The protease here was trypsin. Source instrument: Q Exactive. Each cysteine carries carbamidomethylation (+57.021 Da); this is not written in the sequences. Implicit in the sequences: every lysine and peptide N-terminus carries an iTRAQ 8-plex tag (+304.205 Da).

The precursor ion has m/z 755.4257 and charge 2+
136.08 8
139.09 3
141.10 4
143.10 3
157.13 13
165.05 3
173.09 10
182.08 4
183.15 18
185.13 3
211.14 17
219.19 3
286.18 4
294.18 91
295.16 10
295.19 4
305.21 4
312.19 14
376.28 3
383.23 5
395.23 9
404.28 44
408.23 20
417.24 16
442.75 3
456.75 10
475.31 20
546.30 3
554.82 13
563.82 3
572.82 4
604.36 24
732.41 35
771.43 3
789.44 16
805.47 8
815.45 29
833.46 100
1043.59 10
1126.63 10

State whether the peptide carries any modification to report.
No, nothing to report.

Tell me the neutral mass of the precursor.
By the relation M = (m/z − 1.00728) × 2, M is 1508.837 Da.

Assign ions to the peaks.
{"y1 +Y": 182.08, "y2 +L": 295.16, "b1 +V": 404.28, "b2 +A": 475.31, "b3 +E": 604.36, "b4 +Q": 732.41, "b5 +T": 833.46, "b7 +PL": 1043.59, "b5-H2O": 815.45, "b8-H2O": 1126.63, "a1": 376.28, "a5": 805.47, "int AL-CO": 157.13, "int TA": 173.09, "int PL-CO": 183.15, "int AL": 185.13, "int PL": 211.14, "int LTA": 286.18, "int TPL-H2O": 294.18, "int TPL": 312.19, "int PLTA": 383.23, "immonium Y": 136.08, "tag ion": 305.21}

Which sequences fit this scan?
VAEQTPLTALY
Assignment confidence: almost certain, 99%